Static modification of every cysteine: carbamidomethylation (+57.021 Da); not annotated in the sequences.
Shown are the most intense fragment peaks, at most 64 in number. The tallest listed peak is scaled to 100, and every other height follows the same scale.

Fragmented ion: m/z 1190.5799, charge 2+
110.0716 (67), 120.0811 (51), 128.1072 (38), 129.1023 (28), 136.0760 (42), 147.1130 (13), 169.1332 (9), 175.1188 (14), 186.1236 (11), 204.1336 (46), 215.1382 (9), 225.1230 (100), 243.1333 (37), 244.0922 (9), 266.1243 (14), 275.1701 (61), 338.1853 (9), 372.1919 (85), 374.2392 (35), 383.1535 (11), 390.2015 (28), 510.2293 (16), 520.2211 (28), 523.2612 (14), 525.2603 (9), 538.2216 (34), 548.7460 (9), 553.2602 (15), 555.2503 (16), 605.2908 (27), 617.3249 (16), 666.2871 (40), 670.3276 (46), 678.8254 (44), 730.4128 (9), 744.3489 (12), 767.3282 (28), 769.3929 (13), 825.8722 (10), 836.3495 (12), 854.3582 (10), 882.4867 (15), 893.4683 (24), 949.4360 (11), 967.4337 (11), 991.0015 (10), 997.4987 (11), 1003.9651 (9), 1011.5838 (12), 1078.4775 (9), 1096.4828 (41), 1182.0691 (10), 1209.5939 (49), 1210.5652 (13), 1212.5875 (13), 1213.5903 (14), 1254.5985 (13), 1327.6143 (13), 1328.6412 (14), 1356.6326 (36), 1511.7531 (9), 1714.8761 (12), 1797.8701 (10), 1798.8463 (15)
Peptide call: not identified

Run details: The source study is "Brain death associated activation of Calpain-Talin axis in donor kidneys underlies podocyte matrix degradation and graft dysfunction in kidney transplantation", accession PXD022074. Species: Homo sapiens. Experimental condition: run type: fraction series; material: kidney cortex biopsy, pooled; fraction: gel slice 14. Digest: trypsin. Recorded on Q Exactive HF.